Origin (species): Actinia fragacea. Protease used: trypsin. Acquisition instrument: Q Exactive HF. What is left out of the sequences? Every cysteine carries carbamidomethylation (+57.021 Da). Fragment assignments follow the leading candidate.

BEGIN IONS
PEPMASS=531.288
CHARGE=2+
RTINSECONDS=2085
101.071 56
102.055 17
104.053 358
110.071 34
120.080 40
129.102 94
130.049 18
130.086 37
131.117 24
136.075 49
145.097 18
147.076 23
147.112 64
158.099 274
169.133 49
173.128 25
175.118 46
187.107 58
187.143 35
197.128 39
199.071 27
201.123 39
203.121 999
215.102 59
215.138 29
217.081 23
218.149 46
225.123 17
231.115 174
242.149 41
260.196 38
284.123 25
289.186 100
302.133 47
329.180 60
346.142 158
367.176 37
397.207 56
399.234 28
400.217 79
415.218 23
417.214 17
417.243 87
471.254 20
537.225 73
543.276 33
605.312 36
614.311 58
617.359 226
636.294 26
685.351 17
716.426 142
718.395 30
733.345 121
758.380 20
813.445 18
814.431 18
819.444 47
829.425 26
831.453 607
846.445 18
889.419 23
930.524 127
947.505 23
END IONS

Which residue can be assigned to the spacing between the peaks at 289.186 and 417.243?
The gap equals 128.057 and corresponds to glutamine (Q), which has a residue mass of 128.059.

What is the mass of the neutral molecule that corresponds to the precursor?
(m/z − 1.00728) × 2 = 1060.561 Da.

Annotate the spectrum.
203.121 → a2
831.453 → y8
104.053 → Imm-M
617.359 → y6
231.115 → b2
346.142 → b3
716.426 → y7
930.524 → y9
289.186 → y3
129.102 → y1-18
417.243 → y4
400.217 → y4-17
147.112 → y1
329.180 → int SLQ
215.102 → int VD
187.107 → int VS
101.071 → Imm-Q
302.133 → int DVS
218.149 → y2
242.149 → int LQ
201.123 → y2-17
130.086 → y1-17
399.234 → y4-18
284.123 → int DVS-18
415.218 → int DVSL
813.445 → y8-18
814.431 → y8-17

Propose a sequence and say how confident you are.
MVDVSLQAAK
Confidence: near certain, 99%

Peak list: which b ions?
b2 and b3.